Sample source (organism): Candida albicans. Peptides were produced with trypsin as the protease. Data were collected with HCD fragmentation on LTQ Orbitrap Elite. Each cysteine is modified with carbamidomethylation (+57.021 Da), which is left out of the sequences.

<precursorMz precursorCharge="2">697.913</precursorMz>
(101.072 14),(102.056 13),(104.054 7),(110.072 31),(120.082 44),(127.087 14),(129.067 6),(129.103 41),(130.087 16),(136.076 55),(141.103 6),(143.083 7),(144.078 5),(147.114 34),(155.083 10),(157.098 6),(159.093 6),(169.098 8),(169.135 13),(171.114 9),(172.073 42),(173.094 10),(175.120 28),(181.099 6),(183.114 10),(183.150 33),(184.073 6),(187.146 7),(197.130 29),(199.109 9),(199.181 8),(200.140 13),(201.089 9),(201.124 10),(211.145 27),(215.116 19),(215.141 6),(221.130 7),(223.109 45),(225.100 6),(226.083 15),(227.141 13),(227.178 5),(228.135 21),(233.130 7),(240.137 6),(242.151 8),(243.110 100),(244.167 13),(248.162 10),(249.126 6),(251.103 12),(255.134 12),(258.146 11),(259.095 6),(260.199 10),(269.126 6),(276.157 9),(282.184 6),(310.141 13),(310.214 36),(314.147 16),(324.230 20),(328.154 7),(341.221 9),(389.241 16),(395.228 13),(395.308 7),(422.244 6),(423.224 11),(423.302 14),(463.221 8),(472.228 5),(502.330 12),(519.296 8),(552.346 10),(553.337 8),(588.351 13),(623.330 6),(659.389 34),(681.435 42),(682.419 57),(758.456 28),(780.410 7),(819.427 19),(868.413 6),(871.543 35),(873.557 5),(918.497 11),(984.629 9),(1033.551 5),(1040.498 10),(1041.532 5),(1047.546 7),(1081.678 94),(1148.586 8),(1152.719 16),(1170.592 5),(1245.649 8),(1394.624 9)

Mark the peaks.
y1+ +R (175.12) | y6+ (588.35) | y7+ +A (659.39) | y8+ +V (758.46) | y9+ +L (871.54) | y10+ +I (984.63) | y11+ +P (1081.68) | y12+ +A (1152.72) | b2+ +NG (172.07) | b3+ +A (243.11) | b4+ +A (314.15) | b3-H2O+ (225.10) | b3-NH3+ (226.08) | a2+ (144.08) | a3+ (215.12) | int AAP (240.14) | int AVA (242.15) | int API (282.18) | int PIL (324.23) | int PILV (423.30)

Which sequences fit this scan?
NGAAPILVATAVAAR (prob. 99%)

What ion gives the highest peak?
You are looking at b3+ at m/z 243.110, which corresponds to the first 3 residues (NGA), charge 1+.

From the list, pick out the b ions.
b2, b3 and b4.

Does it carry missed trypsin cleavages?
The peptide contains none.

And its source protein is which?
ATP-dependent RNA helicase DED1 (DED1, Q5A4E2), residues 491 to 505.